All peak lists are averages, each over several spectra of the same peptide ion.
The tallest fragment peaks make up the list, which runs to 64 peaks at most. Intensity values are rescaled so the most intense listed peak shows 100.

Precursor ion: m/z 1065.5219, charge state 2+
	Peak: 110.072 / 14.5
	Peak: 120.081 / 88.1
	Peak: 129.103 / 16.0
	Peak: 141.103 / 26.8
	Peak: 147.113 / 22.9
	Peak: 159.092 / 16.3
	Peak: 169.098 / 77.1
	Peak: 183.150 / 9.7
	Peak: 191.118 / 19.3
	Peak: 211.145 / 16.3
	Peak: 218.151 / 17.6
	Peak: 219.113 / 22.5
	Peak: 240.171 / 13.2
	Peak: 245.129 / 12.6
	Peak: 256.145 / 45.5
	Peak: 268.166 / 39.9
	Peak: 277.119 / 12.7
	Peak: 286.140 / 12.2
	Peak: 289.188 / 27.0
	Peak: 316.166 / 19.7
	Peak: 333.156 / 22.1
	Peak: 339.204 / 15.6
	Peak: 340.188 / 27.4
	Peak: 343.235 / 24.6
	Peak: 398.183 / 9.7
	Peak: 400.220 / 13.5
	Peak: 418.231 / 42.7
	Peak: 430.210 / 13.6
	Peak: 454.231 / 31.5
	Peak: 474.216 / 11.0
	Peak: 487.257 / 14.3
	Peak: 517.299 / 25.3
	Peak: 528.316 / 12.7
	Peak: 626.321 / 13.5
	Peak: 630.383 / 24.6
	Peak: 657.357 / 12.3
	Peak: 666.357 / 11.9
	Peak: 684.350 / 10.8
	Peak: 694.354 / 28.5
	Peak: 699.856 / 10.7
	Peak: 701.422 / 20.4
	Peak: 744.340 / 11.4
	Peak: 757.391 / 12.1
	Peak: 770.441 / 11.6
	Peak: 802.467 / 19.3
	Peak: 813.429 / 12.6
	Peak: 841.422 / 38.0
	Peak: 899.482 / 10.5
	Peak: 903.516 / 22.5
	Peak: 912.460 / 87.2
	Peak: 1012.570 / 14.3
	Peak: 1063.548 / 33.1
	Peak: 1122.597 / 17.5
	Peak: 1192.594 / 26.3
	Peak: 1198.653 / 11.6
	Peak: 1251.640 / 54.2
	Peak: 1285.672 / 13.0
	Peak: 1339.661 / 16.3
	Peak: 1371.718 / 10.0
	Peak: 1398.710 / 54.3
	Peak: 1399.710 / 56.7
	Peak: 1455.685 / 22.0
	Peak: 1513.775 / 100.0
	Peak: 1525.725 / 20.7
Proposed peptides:
1. AFN[Deamidated]PWPMSWLEIEGQPVK: firm, 99%
Modifications: deamidation on N3
Calculated mass: 2129.0292 Da
Share of listed intensity explained: 38%
Cleavages seen: 11 of 17
Ion assignments:
- 1513.78: y13
- 120.08: imm. F
- 1399.71: y12-H2O M+1
- 1398.71: y12-H2O
- 841.42: y14-H2O^2
- 343.24: y3
- 147.11: y1
- 219.11: b2
- 1455.69: b12-H2O
- 191.12: a2
- 159.09: imm. W
- 129.10: y1-H2O
- 1012.57: y9
- 1285.67: y11
- 528.32: y5
- 657.36: y6
- 757.39: y13^2
- 770.44: y7
- 1198.65: y10
- 744.34: int PMSWLE
- 699.86: y12-H2O^2
- 899.48: y8

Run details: Sample species: Escherichia coli. Precursors were fragmented using HCD.